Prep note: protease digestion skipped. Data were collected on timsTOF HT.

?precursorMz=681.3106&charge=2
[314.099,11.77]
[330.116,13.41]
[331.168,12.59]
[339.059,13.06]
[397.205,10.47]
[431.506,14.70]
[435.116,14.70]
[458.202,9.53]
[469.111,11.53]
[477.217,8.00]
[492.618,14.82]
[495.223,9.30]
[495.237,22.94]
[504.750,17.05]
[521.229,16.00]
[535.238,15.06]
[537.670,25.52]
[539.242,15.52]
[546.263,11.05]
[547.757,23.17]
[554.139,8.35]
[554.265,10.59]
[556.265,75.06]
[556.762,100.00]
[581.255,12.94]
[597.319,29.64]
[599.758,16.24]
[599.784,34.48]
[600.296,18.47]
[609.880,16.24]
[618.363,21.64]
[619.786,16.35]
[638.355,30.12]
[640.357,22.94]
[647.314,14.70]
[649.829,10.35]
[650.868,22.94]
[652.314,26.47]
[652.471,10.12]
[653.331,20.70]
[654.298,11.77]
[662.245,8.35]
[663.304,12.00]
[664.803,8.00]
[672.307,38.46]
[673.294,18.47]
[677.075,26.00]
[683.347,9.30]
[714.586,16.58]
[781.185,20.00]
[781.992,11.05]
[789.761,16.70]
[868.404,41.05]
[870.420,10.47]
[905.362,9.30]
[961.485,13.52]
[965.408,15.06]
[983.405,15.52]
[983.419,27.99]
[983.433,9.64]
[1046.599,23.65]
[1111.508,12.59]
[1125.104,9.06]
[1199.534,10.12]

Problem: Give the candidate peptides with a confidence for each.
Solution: YSKDSEGSWFR [99%]

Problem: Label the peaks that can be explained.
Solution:
* 547.76 = y9-17^2+
* 556.27 = y9^2+
* 556.76 = y9^2+ iso1
* 581.26 = b5
* 599.78 = y10^2+
* 652.31 = y5
* 672.31 = parent-18^2+
* 868.40 = y7
* 965.41 = y8-18
* 983.42 = y8
* 1111.51 = y9

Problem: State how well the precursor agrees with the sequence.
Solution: By calculation the m/z is 681.3097, which means an error of +1.4 ppm.

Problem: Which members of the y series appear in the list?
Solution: y5, y7, y8, y9 and y10.